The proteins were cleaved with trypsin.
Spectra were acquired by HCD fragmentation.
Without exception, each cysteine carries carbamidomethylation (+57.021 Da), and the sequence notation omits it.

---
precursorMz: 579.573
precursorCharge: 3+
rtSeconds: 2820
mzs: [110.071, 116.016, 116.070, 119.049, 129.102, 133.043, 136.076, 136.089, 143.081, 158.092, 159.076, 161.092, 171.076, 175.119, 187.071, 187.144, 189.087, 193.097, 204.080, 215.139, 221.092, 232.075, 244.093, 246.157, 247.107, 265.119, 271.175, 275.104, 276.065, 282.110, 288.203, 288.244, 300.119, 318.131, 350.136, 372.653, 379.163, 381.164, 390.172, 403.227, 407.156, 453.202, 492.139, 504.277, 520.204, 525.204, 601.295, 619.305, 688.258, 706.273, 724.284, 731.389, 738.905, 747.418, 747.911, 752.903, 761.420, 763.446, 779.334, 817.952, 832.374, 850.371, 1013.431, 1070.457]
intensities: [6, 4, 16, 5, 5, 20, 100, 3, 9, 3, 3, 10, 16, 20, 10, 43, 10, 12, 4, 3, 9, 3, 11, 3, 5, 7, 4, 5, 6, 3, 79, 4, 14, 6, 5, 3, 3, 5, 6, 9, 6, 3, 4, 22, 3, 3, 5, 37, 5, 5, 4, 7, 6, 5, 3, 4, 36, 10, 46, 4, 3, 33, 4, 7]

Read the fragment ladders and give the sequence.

Taking the precursor at m/z 579.573 with its charge of 3+, we get a neutral mass of 1735.697 Da.

y ions: C-terminus first, starting mass water plus a proton (19.018):
y1 175.119: +156.101 = R
y2 288.203: +113.084 = L/I
y3 403.227: +115.024 = D
y4 504.277: +101.050 = T
y5 619.305: +115.028 = D
y6 779.334: +160.029 = C(+57.02)
y7 850.371: +71.037 = A
y8 1013.431: +163.060 = Y
y9 1070.457: +57.026 = G
Beyond the last y ion, up to the whole peptide (MH+): 666.25 = an open gap

b ions in order from the N-terminus, measured from a proton (1.007):
b2 189.087: +188.080 = possibly G + M, or S + T
b3 318.131: +129.044 = E
b 724.284: +406.153 = an open gap

Joining the ladders at b 318.131 and y 1070.457: 349.12 = possibly W + Y

So far the sequence reads [188.080 Da]E[349.12 Da]GYACDTDLR, with masses in place of the unread parts. Mass does not tell L from I, so L stands for either.

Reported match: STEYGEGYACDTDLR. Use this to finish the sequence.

188.080 = ST (calculated 188.080)
349.12 = YGE (calculated 349.127)
Whole peptide: calculated 1735.700 Da, measured 1735.697.

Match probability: 99%
Fragment matches: 136.076 is Imm-Y; 288.203 is y2; 779.334 is y6; 619.305 is y5; 850.371 is y7; 504.277 is y4; 175.119 is y1; 133.043 is Imm-C(cam); 171.076 is b2-H2O; 300.119 is b3-H2O; 193.097 is internal YG-CO; 244.093 is internal GEG; 189.087 is b2; 187.071 is internal GE; 161.092 is a2; 403.227 is y3; 221.092 is internal YG; 1070.457 is y9; 276.065 is internal CD; 318.131 is b3; 407.156 is internal YGEG; 390.172 is y6++; 706.273 is b7-H2O; 601.295 is y5-H2O; 350.136 is internal EYG; 381.164 is y6-H2O++; 271.175 is y2-NH3; 492.139 is internal CDTD; 1013.431 is y8; 204.080 is internal AC-CO; 724.284 is b7; 159.076 is internal GE-CO; 158.092 is y1-NH3; 520.204 is b5-H2O; 232.075 is internal AC